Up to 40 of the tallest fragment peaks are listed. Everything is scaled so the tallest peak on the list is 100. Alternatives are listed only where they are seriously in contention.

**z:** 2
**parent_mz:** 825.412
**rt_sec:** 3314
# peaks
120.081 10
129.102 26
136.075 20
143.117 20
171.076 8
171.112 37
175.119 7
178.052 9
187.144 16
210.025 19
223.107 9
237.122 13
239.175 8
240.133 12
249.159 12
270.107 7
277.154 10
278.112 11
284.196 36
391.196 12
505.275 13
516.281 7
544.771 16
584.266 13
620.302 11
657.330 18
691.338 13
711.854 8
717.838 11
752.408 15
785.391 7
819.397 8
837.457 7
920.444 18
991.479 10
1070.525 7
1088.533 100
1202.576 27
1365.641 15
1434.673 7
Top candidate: AVIYNPATQADWTAK with an M+1 precursor (confidence 90%)
Calculated monoisotopic mass: 1647.8257 Da
Matched intensity: 69%
Source protein: Myosin-10 (MYH10, P35580)
Protein positions: 19-33
Observed mass: 1648.809 Da (M+1 peak)
Residues whose order the peaks leave open: A1-V2, W12-K15
Annotated peaks: {"129.102": "y1-H2O", "136.075": "Imm-Y", "143.117": "a2", "171.112": "b2", "249.159": "internal-IY-CO", "277.154": "internal-IY", "278.112": "internal-YN", "284.196": "b3", "391.196": "internal-IYN", "505.275": "y4", "544.771": "y10^2", "584.266": "internal-PATQAD", "620.302": "y5", "691.338": "y6", "819.397": "y7", "920.444": "y8", "991.479": "y9", "1070.525": "y10-H2O", "1088.533": "y10", "1202.576": "y11", "1365.641": "y12"}

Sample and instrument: The sample was prepared from Homo sapiens. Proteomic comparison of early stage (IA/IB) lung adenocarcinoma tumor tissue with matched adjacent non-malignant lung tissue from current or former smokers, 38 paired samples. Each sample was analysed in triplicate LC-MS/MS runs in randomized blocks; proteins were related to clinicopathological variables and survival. Proteolysis was carried out with trypsin. MS2 fragmentation method: HCD.